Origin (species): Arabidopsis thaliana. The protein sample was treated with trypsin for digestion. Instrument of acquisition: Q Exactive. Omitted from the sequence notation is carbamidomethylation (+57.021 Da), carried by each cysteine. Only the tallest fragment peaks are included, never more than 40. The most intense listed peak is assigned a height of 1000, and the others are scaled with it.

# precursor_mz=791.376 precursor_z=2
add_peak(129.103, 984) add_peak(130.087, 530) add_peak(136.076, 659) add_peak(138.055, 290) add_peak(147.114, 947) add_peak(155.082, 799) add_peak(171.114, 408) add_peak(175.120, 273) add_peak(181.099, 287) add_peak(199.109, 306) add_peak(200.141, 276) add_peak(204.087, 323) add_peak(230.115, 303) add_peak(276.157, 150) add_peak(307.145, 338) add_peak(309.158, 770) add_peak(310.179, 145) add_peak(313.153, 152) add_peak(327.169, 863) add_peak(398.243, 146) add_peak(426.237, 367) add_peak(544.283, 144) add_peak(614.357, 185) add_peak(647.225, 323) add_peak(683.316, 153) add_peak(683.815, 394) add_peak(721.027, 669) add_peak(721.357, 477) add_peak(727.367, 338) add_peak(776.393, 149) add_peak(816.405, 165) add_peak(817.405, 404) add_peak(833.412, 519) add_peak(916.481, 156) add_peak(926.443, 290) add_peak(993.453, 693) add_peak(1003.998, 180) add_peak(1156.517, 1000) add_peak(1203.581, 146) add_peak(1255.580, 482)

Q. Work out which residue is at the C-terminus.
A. Lysine (K).

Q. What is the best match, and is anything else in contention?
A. PTQVYCGHEYTVK
Certainty: almost certain, 99%
Other candidates: none

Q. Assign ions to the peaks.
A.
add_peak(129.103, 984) [y1-18] add_peak(130.087, 530) [y1-17] add_peak(136.076, 659) [immonium Y] add_peak(138.055, 290) [none] add_peak(147.114, 947) [y1] add_peak(155.082, 799) [none] add_peak(171.114, 408) [a2] add_peak(175.120, 273) [none] add_peak(181.099, 287) [b2-18] add_peak(199.109, 306) [b2] add_peak(200.141, 276) [none] add_peak(204.087, 323) [none] add_peak(230.115, 303) [int(TQ)] add_peak(276.157, 150) [none] add_peak(307.145, 338) [none] add_peak(309.158, 770) [b3-18] add_peak(310.179, 145) [none] add_peak(313.153, 152) [none] add_peak(327.169, 863) [b3] add_peak(398.243, 146) [a4] add_peak(426.237, 367) [b4] add_peak(544.283, 144) [none] add_peak(614.357, 185) [none] add_peak(647.225, 323) [none] add_peak(683.316, 153) [y11-18^2+] add_peak(683.815, 394) [y11-17^2+] add_peak(721.027, 669) [none] add_peak(721.357, 477) [none] add_peak(727.367, 338) [none] add_peak(776.393, 149) [y6] add_peak(816.405, 165) [none] add_peak(817.405, 404) [none] add_peak(833.412, 519) [y7] add_peak(916.481, 156) [none] add_peak(926.443, 290) [none] add_peak(993.453, 693) [y8] add_peak(1003.998, 180) [none] add_peak(1156.517, 1000) [y9] add_peak(1203.581, 146) [none] add_peak(1255.580, 482) [y10]